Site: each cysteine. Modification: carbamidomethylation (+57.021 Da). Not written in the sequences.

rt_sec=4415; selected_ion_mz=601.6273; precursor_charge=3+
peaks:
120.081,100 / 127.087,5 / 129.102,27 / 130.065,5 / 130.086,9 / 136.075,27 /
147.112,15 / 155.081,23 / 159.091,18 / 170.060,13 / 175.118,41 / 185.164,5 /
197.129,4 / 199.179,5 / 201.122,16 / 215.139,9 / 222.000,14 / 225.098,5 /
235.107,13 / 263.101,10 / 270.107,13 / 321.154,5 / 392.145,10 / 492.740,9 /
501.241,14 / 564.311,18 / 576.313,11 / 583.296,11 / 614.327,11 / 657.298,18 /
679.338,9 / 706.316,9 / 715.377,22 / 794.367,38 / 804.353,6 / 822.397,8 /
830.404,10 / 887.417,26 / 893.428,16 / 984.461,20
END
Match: WKDFELPGDTLYYR
Estimated confidence: 99%
Precursor error: -4.1 ppm; Explained intensity: 62%; Cleavages seen: 8 of 13; Observed mass: 1801.860 Da; Residues whose order the peaks leave open: W1-E5
Labelled peaks: 120.081 F immonium, 175.118 y1, 136.075 Y immonium, 887.417 y7, 155.081 internal PG, 715.377 y5, 984.461 y8, 159.091 W immonium, 501.241 y3, 235.107 internal DF-CO, 270.107 internal PGD, 614.327 y4, 830.404 y6, 392.145 internal DFE, 263.101 internal DF, 492.740 y8 2+, 215.139 internal TL, 706.316 b5, 321.154 y2-NH3, 127.087 internal PG-CO, 197.129 internal TL-H2O

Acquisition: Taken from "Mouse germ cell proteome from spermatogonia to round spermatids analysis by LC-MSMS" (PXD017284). Source organism: Mus musculus. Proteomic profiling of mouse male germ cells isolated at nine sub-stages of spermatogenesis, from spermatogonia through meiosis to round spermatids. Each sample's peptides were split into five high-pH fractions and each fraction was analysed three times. Experimental condition: material: male germ cells; fraction: fraction 3. The sample was digested using trypsin. Instrument and fragmentation method: Q Exactive HF, HCD.